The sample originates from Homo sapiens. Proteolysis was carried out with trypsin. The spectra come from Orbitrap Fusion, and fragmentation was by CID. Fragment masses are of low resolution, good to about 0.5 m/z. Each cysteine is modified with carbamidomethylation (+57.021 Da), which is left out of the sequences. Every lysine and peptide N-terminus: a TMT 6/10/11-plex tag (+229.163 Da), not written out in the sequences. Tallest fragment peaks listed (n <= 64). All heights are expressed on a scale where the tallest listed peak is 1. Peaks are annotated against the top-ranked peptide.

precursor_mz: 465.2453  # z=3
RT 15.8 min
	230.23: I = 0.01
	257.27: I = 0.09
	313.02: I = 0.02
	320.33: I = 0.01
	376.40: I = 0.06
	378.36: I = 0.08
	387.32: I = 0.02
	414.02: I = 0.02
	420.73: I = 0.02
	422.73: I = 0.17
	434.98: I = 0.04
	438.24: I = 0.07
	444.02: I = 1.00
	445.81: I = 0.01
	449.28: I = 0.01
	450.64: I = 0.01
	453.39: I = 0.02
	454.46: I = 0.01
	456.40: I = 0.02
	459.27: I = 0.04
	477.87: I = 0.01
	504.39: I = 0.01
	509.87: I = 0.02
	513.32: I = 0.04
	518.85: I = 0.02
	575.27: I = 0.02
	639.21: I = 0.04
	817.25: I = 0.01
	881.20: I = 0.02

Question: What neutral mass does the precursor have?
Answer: 1392.714 Da, obtained as 3 × (m/z − 1.00728).

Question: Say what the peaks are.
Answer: {"y2^2+": 257.27, "y4^2+": 378.36, "y1": 376.40, "parent-18^3+": 459.27, "b3": 639.21, "y2": 513.32}

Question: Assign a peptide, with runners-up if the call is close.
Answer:
  M(+15.99)M(+15.99)DLEHK, probability 0.98

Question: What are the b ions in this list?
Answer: b3.

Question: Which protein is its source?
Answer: Chromodomain-helicase-DNA-binding protein 7 (CHD7, Q9P2D1), residues 1123 to 1129.

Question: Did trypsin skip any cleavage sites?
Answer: No, none.